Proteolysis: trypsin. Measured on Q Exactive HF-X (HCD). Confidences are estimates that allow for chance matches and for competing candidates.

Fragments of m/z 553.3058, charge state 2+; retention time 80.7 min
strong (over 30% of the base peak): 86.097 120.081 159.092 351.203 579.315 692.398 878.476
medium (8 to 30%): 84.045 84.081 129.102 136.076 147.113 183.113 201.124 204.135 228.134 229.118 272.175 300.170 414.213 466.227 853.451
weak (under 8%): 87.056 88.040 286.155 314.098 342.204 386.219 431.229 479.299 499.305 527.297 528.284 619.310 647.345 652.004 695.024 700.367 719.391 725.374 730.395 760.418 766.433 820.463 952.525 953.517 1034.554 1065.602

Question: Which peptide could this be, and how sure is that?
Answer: AGVWLIDFGK
Estimated probability: 99%
Other candidates: nothing close

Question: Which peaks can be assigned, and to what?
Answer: [(147.113, "y(1)"), (204.135, "y(2)"), (351.203, "y(3)"), (466.227, "y(4)"), (579.315, "y(5)"), (692.398, "y(6)"), (878.476, "y(7)"), (228.134, "b(3)"), (414.213, "b(4)"), (527.297, "b(5)"), (129.102, "y(1)-18"), (431.229, "y(7)-17(2+)"), (386.219, "a(4)"), (499.305, "a(5)"), (201.124, "int(ID-28)"), (229.118, "int(ID)"), (272.175, "int(WL-28)"), (286.155, "int(VW)"), (300.170, "int(WL)"), (342.204, "int(LID)"), (528.284, "int(WLID)"), (84.081, "immonium K-17"), (86.097, "immonium L/I"), (88.040, "immonium D"), (120.081, "immonium F"), (159.092, "immonium W")]

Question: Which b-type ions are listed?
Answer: b3, b4 and b5.

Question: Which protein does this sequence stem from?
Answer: Inositol-trisphosphate 3-kinase A (Itpka, Q8R071), residues 408 to 417.